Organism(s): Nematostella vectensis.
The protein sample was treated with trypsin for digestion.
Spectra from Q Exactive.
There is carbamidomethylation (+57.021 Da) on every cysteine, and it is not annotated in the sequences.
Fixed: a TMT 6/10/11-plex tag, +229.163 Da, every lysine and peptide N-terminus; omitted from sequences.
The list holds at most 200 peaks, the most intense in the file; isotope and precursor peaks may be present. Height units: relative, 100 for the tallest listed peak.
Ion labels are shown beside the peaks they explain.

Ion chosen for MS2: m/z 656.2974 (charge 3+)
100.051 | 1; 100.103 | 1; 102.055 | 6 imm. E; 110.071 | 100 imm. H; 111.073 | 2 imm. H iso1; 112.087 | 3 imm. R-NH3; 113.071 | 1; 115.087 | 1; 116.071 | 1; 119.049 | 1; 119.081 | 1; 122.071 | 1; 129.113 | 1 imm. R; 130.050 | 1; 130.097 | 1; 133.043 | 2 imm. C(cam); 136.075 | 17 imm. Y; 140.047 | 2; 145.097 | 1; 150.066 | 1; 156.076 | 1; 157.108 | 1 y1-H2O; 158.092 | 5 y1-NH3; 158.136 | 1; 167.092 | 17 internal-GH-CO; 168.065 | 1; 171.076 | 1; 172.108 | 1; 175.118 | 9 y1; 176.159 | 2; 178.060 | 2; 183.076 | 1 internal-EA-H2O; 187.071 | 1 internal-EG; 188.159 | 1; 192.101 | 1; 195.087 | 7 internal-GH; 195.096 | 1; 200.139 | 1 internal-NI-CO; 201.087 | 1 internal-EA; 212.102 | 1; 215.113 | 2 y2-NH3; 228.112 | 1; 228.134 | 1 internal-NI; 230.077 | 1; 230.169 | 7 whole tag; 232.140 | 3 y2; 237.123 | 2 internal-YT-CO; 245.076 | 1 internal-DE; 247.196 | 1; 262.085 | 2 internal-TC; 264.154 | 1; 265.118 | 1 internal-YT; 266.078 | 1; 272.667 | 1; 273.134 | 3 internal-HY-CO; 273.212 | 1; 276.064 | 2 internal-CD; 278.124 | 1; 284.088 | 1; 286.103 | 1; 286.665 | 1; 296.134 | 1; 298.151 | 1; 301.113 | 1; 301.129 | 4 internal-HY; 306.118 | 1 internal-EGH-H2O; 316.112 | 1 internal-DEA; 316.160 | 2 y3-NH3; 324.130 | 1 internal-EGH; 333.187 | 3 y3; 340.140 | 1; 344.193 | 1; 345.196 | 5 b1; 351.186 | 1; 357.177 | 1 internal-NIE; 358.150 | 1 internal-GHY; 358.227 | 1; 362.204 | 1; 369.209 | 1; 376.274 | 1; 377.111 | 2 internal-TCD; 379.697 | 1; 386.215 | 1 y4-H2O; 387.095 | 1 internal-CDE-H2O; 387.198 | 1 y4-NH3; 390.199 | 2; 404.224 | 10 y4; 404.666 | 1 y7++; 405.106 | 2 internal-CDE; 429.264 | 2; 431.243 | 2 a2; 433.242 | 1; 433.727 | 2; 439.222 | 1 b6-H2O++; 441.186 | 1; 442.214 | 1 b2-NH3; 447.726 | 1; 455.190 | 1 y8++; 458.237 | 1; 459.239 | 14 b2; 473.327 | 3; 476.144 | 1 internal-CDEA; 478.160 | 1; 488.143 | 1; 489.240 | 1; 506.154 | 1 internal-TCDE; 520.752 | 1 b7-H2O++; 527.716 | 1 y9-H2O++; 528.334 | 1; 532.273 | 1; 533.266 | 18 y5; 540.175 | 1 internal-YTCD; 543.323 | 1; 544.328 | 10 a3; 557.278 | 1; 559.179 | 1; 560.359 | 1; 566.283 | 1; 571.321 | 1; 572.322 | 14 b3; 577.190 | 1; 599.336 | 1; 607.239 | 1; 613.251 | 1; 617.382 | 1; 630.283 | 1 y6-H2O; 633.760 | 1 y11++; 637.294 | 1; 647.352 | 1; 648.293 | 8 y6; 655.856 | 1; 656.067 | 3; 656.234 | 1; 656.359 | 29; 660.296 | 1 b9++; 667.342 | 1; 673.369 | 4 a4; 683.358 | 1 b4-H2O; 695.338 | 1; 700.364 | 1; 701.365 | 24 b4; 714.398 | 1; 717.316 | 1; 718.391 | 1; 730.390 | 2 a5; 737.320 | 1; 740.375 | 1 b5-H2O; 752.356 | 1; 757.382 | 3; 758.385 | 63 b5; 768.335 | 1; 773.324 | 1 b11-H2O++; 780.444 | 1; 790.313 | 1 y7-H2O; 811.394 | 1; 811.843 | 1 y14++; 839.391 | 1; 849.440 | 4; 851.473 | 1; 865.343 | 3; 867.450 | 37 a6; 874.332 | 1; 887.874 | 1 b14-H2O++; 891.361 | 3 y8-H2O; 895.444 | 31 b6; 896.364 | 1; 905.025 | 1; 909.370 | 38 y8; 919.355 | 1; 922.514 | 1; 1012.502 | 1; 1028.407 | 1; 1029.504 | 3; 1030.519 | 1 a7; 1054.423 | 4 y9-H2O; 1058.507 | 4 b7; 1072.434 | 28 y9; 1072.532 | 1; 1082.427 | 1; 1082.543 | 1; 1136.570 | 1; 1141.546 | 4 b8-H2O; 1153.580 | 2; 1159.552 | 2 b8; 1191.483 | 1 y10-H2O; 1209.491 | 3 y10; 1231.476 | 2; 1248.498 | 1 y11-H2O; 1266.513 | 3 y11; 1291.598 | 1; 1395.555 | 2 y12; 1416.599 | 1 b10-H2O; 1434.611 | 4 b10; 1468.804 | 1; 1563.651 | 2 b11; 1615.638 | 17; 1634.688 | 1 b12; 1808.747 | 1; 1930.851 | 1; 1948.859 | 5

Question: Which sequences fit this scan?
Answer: DNIEGHYTCDEATGR, confident

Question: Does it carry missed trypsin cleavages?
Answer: None.

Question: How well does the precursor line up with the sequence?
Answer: The m/z should be 656.2969 in theory, so the error is +0.7 ppm.